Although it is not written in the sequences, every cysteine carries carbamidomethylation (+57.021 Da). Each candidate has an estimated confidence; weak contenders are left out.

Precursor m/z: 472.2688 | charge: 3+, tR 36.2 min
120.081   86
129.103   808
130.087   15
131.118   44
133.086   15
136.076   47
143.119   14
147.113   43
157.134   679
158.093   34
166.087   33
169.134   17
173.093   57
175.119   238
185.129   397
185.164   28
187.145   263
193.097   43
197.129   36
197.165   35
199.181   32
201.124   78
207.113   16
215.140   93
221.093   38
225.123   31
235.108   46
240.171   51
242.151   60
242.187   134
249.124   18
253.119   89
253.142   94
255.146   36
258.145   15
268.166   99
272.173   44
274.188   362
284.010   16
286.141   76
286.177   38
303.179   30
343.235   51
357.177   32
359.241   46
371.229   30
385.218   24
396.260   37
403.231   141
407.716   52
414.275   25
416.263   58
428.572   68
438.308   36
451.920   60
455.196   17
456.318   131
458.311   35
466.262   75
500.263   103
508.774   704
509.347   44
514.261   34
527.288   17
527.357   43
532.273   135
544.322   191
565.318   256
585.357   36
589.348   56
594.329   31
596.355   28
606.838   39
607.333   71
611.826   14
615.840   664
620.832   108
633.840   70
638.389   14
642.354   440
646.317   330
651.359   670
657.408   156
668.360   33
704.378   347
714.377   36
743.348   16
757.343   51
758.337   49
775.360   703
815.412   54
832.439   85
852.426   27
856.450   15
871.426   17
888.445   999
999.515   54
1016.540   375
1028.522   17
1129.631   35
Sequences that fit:
1) LATLKIENEEVR [secure]
Formula: C61H107N17O21
Precursor mass error: +1.3 ppm
Intensity explained: 69%
Backbone bonds with an ion: 11 of 11
Protein: SLIT-ROBO Rho GTPase-activating protein 3 (SRGAP3, O43295)
Protein positions: 366-377
Taxon: Homo sapiens
Observed mass: 1413.785 Da
Stretches of unproven order: none
Annotation:
175.119	y1
274.188	y2
403.231	y3
532.273	y4
646.317	y5
775.360	y6
888.445	y7
1016.540	y8
508.774	y8^2
1129.631	y9
565.318	y9^2
615.840	y10^2
651.359	y11^2
185.129	b2
286.177	b3
527.357	b5
158.093	y1-17
385.218	y3-18
514.261	y4-18
757.343	y6-18
758.337	y6-17
871.426	y7-17
999.515	y8-17
500.263	y8-17^2
606.838	y10-18^2
642.354	y11-18^2
268.166	b3-18
509.347	b5-18
157.134	a2
466.262	parent-18^3
173.093	internal-AT
187.145	internal-TL-28
197.129	internal-TL-18
215.140	internal-TL
242.187	internal-LK
343.235	internal-TLK
357.177	internal-IEN
371.229	internal-KIE
414.275	internal-ATLK
456.318	internal-TLKI

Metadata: Material from Homo sapiens was analysed. Cleaved with trypsin. The technique used to fragment the peptides was HCD.